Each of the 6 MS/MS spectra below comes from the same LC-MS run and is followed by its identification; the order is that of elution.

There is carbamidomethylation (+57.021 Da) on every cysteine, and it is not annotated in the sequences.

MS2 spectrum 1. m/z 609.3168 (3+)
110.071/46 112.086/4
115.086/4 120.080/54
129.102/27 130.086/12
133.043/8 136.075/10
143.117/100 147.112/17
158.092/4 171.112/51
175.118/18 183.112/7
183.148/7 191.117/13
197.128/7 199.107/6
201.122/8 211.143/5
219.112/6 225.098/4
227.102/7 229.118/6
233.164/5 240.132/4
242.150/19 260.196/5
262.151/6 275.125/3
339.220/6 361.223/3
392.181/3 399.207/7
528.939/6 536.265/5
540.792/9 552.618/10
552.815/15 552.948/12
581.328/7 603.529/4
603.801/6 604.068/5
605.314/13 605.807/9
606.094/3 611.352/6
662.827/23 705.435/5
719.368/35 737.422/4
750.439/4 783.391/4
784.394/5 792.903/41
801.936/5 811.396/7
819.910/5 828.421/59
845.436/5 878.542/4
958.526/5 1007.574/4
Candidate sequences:
* GLAFLDELRQFHHSR, probability 0.99
Formula: C82H124N26O22
Precursor error: -5.3 ppm
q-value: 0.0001
Organism: Homo sapiens
Marked peaks: [(143.117, "a2"), (828.421, "y13++"), (120.080, "imm. F"), (171.112, "b2"), (110.071, "imm. H"), (792.903, "y12++"), (719.368, "y11++"), (662.827, "y10++"), (242.150, "b3"), (175.118, "y1"), (605.314, "y9++"), (191.117, "AF-CO internal"), (552.948, "y13+++ isotope"), (552.618, "y13+++"), (540.792, "y8++"), (201.122, "LD-CO internal"), (811.396, "y6"), (399.207, "y3"), (229.118, "LD internal"), (528.939, "y12+++"), (262.151, "y2"), (219.112, "AF internal"), (819.910, "y13-NH3++"), (536.265, "y4"), (784.394, "y12-NH3++"), (225.098, "HS internal"), (112.086, "imm. R-NH3"), (158.092, "y1-NH3"), (275.125, "HH internal")]

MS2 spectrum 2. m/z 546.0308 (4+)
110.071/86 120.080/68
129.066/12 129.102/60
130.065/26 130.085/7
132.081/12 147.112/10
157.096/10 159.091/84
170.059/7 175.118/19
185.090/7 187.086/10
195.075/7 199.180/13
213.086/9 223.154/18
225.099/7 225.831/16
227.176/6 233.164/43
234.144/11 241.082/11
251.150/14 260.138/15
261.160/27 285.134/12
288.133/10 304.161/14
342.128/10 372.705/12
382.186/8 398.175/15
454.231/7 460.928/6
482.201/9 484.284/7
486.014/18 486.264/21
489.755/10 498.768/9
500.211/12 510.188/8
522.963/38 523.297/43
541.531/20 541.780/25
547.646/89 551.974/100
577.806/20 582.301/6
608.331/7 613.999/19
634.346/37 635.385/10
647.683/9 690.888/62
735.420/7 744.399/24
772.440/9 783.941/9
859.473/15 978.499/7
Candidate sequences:
* (-17.03)-QETWSPFHISLKPYHISK, probability 0.99
Formula: C104H149N25O27
Precursor error: -5.2 ppm
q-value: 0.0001
Organism: Homo sapiens
Marked peaks: [(551.974, "y14+++"), (110.071, "imm. H"), (159.091, "imm. W"), (120.080, "imm. F"), (129.102, "y1-H2O"), (523.297, "y13+++ isotope"), (522.963, "y13+++"), (541.780, "p-NH3++++"), (744.399, "y6"), (486.264, "y16++++ isotope"), (541.531, "p-H2O++++"), (613.999, "y15+++"), (486.014, "y16++++"), (223.154, "HI-CO internal"), (260.138, "TW-CO internal"), (251.150, "HI internal"), (372.705, "y6++"), (285.134, "FH internal"), (241.082, "b2"), (234.144, "y2"), (147.112, "y1"), (157.096, "SP-CO internal"), (288.133, "TW internal"), (342.128, "b3"), (647.683, "y16+++"), (783.941, "y13++"), (213.086, "a2"), (382.186, "PFH internal"), (484.284, "y4"), (185.090, "SP internal"), (130.085, "y1-NH3"), (735.420, "y12++"), (582.301, "PFHIS internal")]

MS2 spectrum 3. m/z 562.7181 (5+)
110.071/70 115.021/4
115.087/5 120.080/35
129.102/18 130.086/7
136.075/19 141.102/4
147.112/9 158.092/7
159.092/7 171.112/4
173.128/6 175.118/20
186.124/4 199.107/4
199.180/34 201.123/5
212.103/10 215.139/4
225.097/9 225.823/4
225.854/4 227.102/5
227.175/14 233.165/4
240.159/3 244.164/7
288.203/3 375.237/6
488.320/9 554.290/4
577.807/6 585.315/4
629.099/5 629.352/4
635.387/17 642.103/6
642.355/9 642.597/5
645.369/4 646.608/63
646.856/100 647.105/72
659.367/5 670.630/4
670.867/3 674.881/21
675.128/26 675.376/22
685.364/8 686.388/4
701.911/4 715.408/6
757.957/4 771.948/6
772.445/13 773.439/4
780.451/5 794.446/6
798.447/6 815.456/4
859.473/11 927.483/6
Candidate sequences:
* LLAANRTCLRFLLLSAHSHFISLR, probability 0.90
Formula: C127H209N39O31S
Precursor error: -5.6 ppm
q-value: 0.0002
Organism: Homo sapiens
Marked peaks: [(110.071, "imm. H"), (120.080, "imm. F"), (199.180, "a2"), (175.118, "y1"), (635.387, "y5"), (227.175, "b2"), (772.445, "y6"), (859.473, "y7"), (488.320, "y4"), (158.092, "y1-NH3"), (577.807, "y10++"), (375.237, "y3"), (771.948, "b13++"), (715.408, "b12++"), (288.203, "y2")]

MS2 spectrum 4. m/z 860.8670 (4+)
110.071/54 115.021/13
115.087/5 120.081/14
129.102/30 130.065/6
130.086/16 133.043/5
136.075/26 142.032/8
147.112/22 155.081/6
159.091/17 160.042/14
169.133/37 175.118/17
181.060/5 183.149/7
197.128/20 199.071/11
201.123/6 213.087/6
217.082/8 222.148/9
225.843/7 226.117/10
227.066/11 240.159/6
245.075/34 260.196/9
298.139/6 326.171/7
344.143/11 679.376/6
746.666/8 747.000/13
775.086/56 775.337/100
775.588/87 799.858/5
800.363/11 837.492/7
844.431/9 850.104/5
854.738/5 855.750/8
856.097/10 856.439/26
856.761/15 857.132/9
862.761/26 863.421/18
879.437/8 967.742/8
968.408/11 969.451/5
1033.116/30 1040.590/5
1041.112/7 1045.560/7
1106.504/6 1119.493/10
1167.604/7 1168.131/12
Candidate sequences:
* EDVPVEM(+15.99)SNGEPGCHYFEQLHYNDMWLK, probability 0.90
Formula: C151H214N38O49S3
Precursor error: -5.7 ppm
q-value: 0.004
Organism: Homo sapiens
Marked peaks: [(775.337, "y25++++ isotope"), (775.588, "y25++++ 2nd isotope"), (775.086, "y25++++"), (110.071, "imm. H"), (245.075, "b2"), (129.102, "y1-H2O"), (1033.116, "y25+++"), (136.075, "imm. Y"), (147.112, "y1"), (159.091, "imm. W"), (130.086, "y1-NH3"), (120.081, "imm. F"), (747.000, "y17+++ isotope"), (227.066, "b2-H2O"), (344.143, "b3"), (1119.493, "y17++"), (260.196, "y2"), (746.666, "y17+++"), (967.742, "y23+++"), (217.082, "a2"), (326.171, "PVE internal"), (1106.504, "y8"), (133.043, "imm. C(cam)"), (969.451, "y7")]

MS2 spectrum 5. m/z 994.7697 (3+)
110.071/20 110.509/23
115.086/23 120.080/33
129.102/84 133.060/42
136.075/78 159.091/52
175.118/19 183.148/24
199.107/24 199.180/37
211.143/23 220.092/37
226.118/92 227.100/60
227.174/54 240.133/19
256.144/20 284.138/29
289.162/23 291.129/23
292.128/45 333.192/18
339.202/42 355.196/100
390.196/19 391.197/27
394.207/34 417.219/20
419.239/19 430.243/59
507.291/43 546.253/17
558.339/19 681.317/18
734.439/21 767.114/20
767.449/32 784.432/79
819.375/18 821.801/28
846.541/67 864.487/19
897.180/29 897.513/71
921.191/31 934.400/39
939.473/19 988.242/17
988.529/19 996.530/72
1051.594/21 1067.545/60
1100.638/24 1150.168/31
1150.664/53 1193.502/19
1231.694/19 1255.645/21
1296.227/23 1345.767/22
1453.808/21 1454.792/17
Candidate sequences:
* TAGPHTQFVQWFMEECVDCLEQGGR, probability 0.90
Formula: C128H188N36O41S3
Precursor error: -0.7 ppm
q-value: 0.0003
Organism: Homo sapiens
Marked peaks: [(159.091, "imm. W"), (934.400, "y8"), (120.080, "imm. F"), (289.162, "y3"), (110.071, "imm. H"), (417.219, "y4"), (939.473, "b9"), (1193.502, "y10"), (175.118, "y1"), (819.375, "y7")]

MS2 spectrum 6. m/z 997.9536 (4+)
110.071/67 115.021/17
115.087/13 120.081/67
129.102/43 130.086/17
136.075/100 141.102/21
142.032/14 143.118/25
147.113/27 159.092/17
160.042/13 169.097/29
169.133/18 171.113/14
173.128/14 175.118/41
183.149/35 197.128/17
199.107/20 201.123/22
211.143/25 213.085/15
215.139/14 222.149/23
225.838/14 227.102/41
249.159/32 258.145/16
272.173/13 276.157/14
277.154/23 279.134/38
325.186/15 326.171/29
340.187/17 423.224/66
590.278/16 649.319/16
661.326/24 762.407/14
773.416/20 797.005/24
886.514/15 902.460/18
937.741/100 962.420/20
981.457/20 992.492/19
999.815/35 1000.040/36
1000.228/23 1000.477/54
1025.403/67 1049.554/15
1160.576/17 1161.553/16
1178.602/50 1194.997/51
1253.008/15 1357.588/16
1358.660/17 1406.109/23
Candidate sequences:
* YLPLNTALYEPPLDPELPALDSDGDSDDGEDGRGDEK, probability 0.90
Formula: C171H258N42O68
Precursor error: -4.2 ppm
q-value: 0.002
Organism: Homo sapiens
Marked peaks: [(136.075, "imm. Y"), (937.741, "y27+++"), (1025.403, "y20++"), (423.224, "PPLD internal"), (1194.997, "y23++"), (1178.602, "b10"), (129.102, "y1-H2O"), (249.159, "a2"), (326.171, "PLD internal"), (147.113, "y1"), (797.005, "y23+++"), (661.326, "y6"), (1406.109, "y27++"), (277.154, "b2"), (962.420, "y9"), (773.416, "b7"), (340.187, "PEL internal"), (1160.576, "b10-H2O"), (130.086, "y1-NH3"), (258.145, "y2-H2O"), (649.319, "PPLDPE internal"), (1357.588, "y26++"), (1049.554, "b9"), (886.514, "b8"), (325.186, "PLN internal"), (276.157, "y2")]

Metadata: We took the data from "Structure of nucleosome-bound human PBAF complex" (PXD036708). organism=Homo sapiens. Structural study of the recombinant 13-subunit human PBAF chromatin remodeling complex bound to an in vitro acetylated nucleosome in the ADP-BeF3 state. Cross-linking mass spectrometry of the PBAF-nucleosome complex supported cryo-EM model building; the three runs are repeat injections of one cross-linked sample. Recorded for this sample: strain: Expi293F; material: purified recombinant PBAF complex bound to acetylated nucleosome; treatment: DSS cross-linking with ADP-BeF3. Digested with trypsin. Spectra were acquired by HCD fragmentation; the instrument was Q Exactive.